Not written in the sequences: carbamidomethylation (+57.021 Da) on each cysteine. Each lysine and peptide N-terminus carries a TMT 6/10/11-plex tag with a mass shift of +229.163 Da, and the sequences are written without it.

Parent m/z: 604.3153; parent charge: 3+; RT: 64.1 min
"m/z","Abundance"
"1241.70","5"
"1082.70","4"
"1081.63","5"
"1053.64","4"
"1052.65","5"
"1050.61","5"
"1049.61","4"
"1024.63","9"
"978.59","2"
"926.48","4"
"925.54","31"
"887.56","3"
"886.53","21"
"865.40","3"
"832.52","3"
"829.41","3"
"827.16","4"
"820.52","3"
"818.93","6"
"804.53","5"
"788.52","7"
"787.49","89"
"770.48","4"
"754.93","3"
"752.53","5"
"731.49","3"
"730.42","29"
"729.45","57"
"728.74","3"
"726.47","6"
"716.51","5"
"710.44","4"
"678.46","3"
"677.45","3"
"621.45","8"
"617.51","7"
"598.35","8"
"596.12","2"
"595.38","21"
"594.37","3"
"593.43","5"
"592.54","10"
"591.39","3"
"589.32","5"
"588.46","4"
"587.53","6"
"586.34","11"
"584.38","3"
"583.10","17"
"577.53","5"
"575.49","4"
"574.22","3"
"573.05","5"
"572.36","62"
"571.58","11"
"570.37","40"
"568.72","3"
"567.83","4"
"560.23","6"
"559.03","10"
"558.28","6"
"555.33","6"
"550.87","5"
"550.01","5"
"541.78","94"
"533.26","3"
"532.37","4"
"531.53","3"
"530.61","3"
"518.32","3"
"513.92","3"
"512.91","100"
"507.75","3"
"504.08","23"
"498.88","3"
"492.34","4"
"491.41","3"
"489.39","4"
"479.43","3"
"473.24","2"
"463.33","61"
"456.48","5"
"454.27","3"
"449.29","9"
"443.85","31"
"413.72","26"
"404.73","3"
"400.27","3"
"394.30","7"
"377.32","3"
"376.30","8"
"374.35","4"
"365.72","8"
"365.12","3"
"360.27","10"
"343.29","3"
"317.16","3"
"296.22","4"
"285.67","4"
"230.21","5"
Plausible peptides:
1. GSPEEPVVGCPLGQR | 99%
Precursor error: -0.3 ppm; Matched intensity: 66%; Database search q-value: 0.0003; Precursor neutral mass: 1809.924 Da; Order taken from the database: G1-S2, P3-E5, P11-L12, G13-R15
Identified fragments:
b(8)^2 512.91
y(10)^2 or b(9)^2 541.78
y(7) 787.49
a(4) 572.36
b(7)^2 463.33
b(5) 729.45
y(5) 570.37
b(7) 925.54
y(8)^2 443.85
y(6) 730.42
b(6)^2 413.72
b(8)-H2O^2 504.08
y(8) 886.53
y(3) 360.27
b(8) 1024.63
y(7) M+1 788.52
y(7)^2 394.30
b(10) 1241.70
b(9) 1081.63
b(7) M+1 926.48
b(2) 374.35
y(8) M+1 887.56
y(6) M+1 731.49

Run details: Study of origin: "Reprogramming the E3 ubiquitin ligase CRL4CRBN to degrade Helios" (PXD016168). The sample was prepared from Homo sapiens. Recorded for this sample: run type: fraction series; strain: Jurkat; material: cells; health: T-cell acute lymphoblastic leukemia cell line; time: 4 hours; tmt channels: vehicle (DMSO) x3, ALV1 1 µM, ALV2 1 µM; fraction: 13. The digesting enzyme was trypsin. Fragmentation was carried out by CID, with Orbitrap Fusion Lumos as the instrument. The fragment scans are low resolution (about ±0.5 m/z).